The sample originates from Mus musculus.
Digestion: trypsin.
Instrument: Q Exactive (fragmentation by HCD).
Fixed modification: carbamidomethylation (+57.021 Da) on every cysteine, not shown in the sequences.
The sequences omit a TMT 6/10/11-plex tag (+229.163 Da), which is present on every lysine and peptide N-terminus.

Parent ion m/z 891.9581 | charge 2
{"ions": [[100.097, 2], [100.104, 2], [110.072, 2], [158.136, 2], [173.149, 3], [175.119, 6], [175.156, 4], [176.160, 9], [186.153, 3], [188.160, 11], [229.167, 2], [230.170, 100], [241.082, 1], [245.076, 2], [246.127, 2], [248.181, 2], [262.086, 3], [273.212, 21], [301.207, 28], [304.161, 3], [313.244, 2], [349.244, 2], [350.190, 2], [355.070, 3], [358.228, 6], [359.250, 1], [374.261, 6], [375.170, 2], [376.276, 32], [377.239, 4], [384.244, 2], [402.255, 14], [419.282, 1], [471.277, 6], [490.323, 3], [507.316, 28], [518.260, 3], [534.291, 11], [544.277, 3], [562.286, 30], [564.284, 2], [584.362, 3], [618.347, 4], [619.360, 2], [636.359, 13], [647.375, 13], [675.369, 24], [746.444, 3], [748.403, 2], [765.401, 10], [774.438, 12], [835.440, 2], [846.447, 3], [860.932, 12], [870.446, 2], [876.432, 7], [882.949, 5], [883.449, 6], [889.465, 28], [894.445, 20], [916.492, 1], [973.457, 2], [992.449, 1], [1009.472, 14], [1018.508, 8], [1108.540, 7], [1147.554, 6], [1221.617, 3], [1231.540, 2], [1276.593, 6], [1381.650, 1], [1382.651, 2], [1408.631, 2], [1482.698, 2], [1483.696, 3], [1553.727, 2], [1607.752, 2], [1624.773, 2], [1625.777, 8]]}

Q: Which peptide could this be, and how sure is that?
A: ATCLVDEEEMK (99%)

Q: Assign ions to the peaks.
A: 376.276 -> y1; 507.316 -> y2; 636.359 -> y3; 765.401 -> y4; 894.445 -> y5; 1009.472 -> y6; 1108.540 -> y7; 1221.617 -> y8; 1381.650 -> y9; 1482.698 -> y10; 301.207 -> b1; 402.255 -> b2; 562.286 -> b3; 675.369 -> b4; 774.438 -> b5; 889.465 -> b6; 1018.508 -> b7; 1147.554 -> b8; 1276.593 -> b9; 359.250 -> y1-NH3; 618.347 -> y3-H2O; 876.432 -> y5-H2O; 992.449 -> y6-NH3; 384.244 -> b2-H2O; 544.277 -> b3-H2O; 273.212 -> a1; 374.261 -> a2; 534.291 -> a3; 647.375 -> a4; 746.444 -> a5; 882.949 -> prec-H2O^2; 883.449 -> prec-NH3^2; 245.076 -> DE internal; 262.086 -> TC internal; 375.170 -> TCL internal; 230.170 -> intact tag; 1382.651 -> y9 isotope; 1483.696 -> y10 isotope